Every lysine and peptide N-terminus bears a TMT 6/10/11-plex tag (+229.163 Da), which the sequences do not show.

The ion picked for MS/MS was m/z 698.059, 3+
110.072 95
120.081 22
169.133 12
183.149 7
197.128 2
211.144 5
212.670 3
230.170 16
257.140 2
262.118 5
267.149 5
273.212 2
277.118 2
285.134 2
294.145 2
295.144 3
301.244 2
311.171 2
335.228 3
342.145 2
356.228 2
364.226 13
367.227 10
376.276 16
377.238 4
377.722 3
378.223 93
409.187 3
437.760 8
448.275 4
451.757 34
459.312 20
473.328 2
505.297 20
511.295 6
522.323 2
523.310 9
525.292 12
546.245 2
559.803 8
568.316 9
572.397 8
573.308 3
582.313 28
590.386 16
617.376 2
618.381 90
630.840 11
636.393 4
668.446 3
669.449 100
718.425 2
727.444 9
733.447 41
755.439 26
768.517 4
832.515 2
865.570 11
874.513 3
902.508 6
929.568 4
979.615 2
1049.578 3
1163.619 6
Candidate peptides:
- FAGLHFFNPVPLM(+15.99)K, probability 99%
Theoretical neutral mass: 2091.1745 Da; Explained intensity: 91%; Cleavages seen: 13 of 13; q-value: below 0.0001; Measured neutral mass: 2091.155 Da; Order taken from the database: none
What each peak is:
110.072 95 H immonium
120.081 22 F immonium
169.133 12 internal-PV-CO
183.149 7 internal-PL-CO
197.128 2 internal-PV
211.144 5 internal-PL
212.670 3 unassigned
230.170 16 cleaved tag
257.140 2 internal-HF-CO
262.118 5 internal-FN
267.149 5 internal-FF-CO
273.212 2 unassigned
277.118 2 unassigned
285.134 2 internal-HF
294.145 2 unassigned
295.144 3 internal-FF
301.244 2 unassigned
311.171 2 internal-NPV
335.228 3 y4-CH4SO++
342.145 2 unassigned
356.228 2 unassigned
364.226 13 unassigned
367.227 10 y4++
376.276 16 y1
377.238 4 b1
377.722 3 unassigned
378.223 93 b5++
409.187 3 internal-FFN
437.760 8 unassigned
448.275 4 b2
451.757 34 b6++
459.312 20 y2-CH4SO
473.328 2 unassigned
505.297 20 b3
511.295 6 unassigned
522.323 2 unassigned
523.310 9 y2
525.292 12 b7++
546.245 2 internal-HFFN
559.803 8 unassigned
568.316 9 unassigned
572.397 8 y3-CH4SO
573.308 3 b8-H2O++
582.313 28 b8++
590.386 16 a4
617.376 2 unassigned
618.381 90 b4
630.840 11 b9++
636.393 4 y3
668.446 3 unassigned
669.449 100 y4-CH4SO
718.425 2 unassigned
727.444 9 a5
733.447 41 y4
755.439 26 b5
768.517 4 y5-CH4SO
832.515 2 y5
865.570 11 y6-CH4SO
874.513 3 a6
902.508 6 b6
929.568 4 y6
979.615 2 y7-CH4SO
1049.578 3 b7
1163.619 6 b8

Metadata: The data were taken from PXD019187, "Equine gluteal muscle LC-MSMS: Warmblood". The sample was prepared from Equus caballus. Sample conditions: strain: Warmblood; material: gluteus medius muscle; mixed groups: myofibrillar myopathy and control horses in one TMT10 set; extract: RIPA buffer protein extract, tryptic peptides. Proteins were cut into peptides with trypsin. Instrument = Q Exactive HF.